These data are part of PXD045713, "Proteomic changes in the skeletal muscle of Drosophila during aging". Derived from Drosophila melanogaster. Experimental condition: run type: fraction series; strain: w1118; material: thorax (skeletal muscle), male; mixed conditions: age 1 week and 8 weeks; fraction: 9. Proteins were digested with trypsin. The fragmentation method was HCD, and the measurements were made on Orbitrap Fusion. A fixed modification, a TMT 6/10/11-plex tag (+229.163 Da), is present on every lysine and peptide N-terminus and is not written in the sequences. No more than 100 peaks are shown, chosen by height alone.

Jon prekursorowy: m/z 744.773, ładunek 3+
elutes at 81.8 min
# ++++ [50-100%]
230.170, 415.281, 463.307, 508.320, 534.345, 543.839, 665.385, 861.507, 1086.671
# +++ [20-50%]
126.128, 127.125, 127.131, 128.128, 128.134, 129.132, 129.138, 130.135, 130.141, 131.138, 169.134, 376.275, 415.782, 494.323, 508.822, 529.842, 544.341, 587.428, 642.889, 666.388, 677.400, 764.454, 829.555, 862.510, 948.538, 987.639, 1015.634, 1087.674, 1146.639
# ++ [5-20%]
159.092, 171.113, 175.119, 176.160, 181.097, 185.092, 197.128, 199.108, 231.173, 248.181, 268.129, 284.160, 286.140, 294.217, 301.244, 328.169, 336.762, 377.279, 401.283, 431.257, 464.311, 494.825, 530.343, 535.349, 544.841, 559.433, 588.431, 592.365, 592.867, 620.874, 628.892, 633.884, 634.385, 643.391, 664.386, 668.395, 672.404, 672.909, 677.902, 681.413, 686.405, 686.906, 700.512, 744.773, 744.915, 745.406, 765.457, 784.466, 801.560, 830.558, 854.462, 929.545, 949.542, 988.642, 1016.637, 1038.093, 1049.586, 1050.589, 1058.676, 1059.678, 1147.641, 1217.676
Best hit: KIEWAPTSPVMASK (secure, 99%)
Molecular formula: C94[13C]12H173N20[15N]3O26S; Monoisotopic mass: 2231.2956 Da; Bonds covered: 13 of 13; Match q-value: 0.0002; Protein's organism: Drosophila melanogaster; Stretches of unproven order: none
Explained peaks: y4 665.39, b3^2+ 415.28, b5^2+ 543.84, y6 861.51, y3 534.35, tag ion 230.17, b4^2+ 508.32, y2 463.31, b5 1086.67, b3 829.56, reporter ion 130.14, reporter ion 131.14, reporter ion 129.13, reporter ion 129.14, y1 376.28, b4 1015.63, b5^2+ isotope 544.34, reporter ion 130.14, reporter ion 127.13, reporter ion 128.13, b1 587.43, y5 764.45, b8-H2O^2+ 677.40, y9 1146.64, b3^2+ isotope 415.78, reporter ion 127.13, y6 isotope 862.51, a4 987.64, reporter ion 126.13, reporter ion 128.13, y4 isotope 666.39, y7 948.54, PV-CO internal 169.13, b4^2+ isotope 508.82, b5 isotope 1087.67, b7^2+ 642.89, b8^2+ 686.41, b4 isotope 1016.64, a5 1058.68, PTS-H2O internal 268.13, y9 isotope 1147.64, PV internal 197.13, b8-H2O^2+ isotope 677.90, b3 isotope 830.56, b2 700.51, b7-H2O^2+ 633.88, y8 1049.59, b6^2+ 592.37, y3 isotope 535.35, b7^2+ isotope 643.39, b8^2+ isotope 686.91, PT-H2O internal 181.10, y7 isotope 949.54, a3 801.56, y5 isotope 765.46, a4 isotope 988.64, y2 isotope 464.31, y6^2+ 431.26, W immonium 159.09, PT-CO internal 171.11, b6^2+ isotope 592.87, b1^2+ 294.22, SPV internal 284.16, y1 isotope 377.28, SP internal 185.09, b5^2+ 2nd isotope 544.84, a5 isotope 1059.68, tag ion isotope 231.17, a1 559.43, b10^2+ 784.47, b7-H2O^2+ isotope 634.39, PTS internal 286.14, b1 isotope 588.43, y8 isotope 1050.59, PVM internal 328.17, precursor^3+ 744.77, y10 1217.68, PT internal 199.11